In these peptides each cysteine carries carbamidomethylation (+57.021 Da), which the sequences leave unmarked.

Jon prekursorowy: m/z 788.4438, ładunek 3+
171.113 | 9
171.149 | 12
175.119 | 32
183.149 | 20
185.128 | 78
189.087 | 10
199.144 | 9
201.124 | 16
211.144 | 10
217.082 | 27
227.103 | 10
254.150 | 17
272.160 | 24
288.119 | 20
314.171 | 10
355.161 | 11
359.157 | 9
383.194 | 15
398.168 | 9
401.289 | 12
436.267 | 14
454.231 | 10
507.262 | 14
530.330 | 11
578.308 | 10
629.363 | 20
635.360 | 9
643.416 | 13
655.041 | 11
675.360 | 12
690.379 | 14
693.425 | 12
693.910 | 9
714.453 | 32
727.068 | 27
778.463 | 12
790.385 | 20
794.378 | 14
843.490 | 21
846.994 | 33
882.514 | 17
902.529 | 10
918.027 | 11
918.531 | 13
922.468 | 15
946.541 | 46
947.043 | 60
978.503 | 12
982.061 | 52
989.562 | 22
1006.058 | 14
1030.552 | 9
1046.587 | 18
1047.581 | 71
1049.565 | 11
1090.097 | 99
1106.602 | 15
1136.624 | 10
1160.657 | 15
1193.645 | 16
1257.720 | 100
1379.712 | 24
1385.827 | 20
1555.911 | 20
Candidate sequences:
* ALSEAGAAHGLKPLGFEALELLR, 99%
Molecular formula: C107H175N29O31 | Monoisotopic mass: 2362.3009 Da | Matched intensity: 79% | Backbone bonds with an ion: 18 of 22 | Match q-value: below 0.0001 | Observed mass: 2362.310 Da | Stretches of unproven order: A1-L2, G10-L11, G15-F16
Peak assignments:
171.113 | 9 internal GL
171.149 | 12 ?
175.119 | 32 y1
183.149 | 20 internal PL-CO
185.128 | 78 b2
189.087 | 10 internal SE-CO
199.144 | 9 ?
201.124 | 16 internal LS
211.144 | 10 internal PL
217.082 | 27 internal SE
227.103 | 10 ?
254.150 | 17 b3-H2O
272.160 | 24 b3
288.119 | 20 internal SEA
314.171 | 10 internal EAL
355.161 | 11 ?
359.157 | 9 ?
383.194 | 15 b4-H2O
398.168 | 9 ?
401.289 | 12 y3
436.267 | 14 internal HGLK
454.231 | 10 b5-H2O
507.262 | 14 ?
530.330 | 11 y4
578.308 | 10 ?
629.363 | 20 y11(2+)
635.360 | 9 ?
643.416 | 13 y5
655.041 | 11 ?
675.360 | 12 ?
690.379 | 14 ?
693.425 | 12 ?
693.910 | 9 ?
714.453 | 32 y6
727.068 | 27 y21(3+)
778.463 | 12 y14(2+)
790.385 | 20 b9-H2O
794.378 | 14 ?
843.490 | 21 y7
846.994 | 33 y15(2+)
882.514 | 17 y16(2+)
902.529 | 10 ?
918.027 | 11 y17(2+)
918.531 | 13 y17(2+) isotope
922.468 | 15 ?
946.541 | 46 y18(2+)
947.043 | 60 y18(2+) isotope
978.503 | 12 b11
982.061 | 52 y19(2+)
989.562 | 22 ?
1006.058 | 14 ?
1030.552 | 9 y9-NH3
1046.587 | 18 y20(2+)
1047.581 | 71 y9
1049.565 | 11 ?
1090.097 | 99 y21(2+)
1106.602 | 15 b12
1136.624 | 10 ?
1160.657 | 15 y10
1193.645 | 16 ?
1257.720 | 100 y11
1379.712 | 24 ?
1385.827 | 20 y12
1555.911 | 20 y14

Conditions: Sampled organism(s): Myxococcus xanthus DK 1622. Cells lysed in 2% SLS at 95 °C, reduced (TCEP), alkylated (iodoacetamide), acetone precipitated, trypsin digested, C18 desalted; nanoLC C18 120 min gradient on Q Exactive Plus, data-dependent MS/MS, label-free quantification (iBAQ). Sample conditions: strain: DK1622 derivative. Proteins were cut into peptides with trypsin.